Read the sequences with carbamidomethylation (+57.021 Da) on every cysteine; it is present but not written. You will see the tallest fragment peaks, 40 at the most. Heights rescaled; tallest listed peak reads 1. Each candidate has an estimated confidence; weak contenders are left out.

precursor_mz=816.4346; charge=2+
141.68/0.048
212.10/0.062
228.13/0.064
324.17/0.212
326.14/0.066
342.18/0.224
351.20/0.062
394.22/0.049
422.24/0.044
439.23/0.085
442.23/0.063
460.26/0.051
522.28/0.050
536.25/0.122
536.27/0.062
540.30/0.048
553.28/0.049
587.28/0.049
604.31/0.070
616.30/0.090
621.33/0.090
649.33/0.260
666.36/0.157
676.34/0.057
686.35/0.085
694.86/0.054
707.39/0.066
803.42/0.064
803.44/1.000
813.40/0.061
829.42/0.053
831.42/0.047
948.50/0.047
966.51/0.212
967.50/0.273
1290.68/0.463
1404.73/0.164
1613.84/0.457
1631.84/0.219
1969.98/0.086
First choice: QVNPNIYPGNIAGFK 99%
Formula: C75H114N20O21
Monoisotopic mass: 1630.8467 Da
Backbone bonds with an ion: 8 of 14
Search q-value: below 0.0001
Source protein: Probable mitochondrial phosphate carrier protein (SPBC1703.13c, Q9P7V8)
Protein's organism: Schizosaccharomyces pombe
Annotation:
- 803.44: y8
- 1290.68: y12
- 649.33: b6-NH3
- 342.18: b3
- 966.51: y9
- 324.17: b3-H2O
- 1404.73: y13
- 666.36: b6
- 536.25: b5-NH3
- 439.23: b4
- 326.14: int NPN
- 228.13: b2
- 212.10: int NP
- 351.20: y3
- 829.42: b7
- 553.28: b5
- 540.30: y10^2
- 422.24: y4

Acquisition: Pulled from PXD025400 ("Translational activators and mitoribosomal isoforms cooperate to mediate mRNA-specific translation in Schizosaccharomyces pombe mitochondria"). Sample species: Schizosaccharomyces pombe 927. Experimental condition: material: mitochondria; extract: anti-cMyc immunoprecipitate. Proteins were digested with trypsin. Note that the instrument was timsTOF Pro.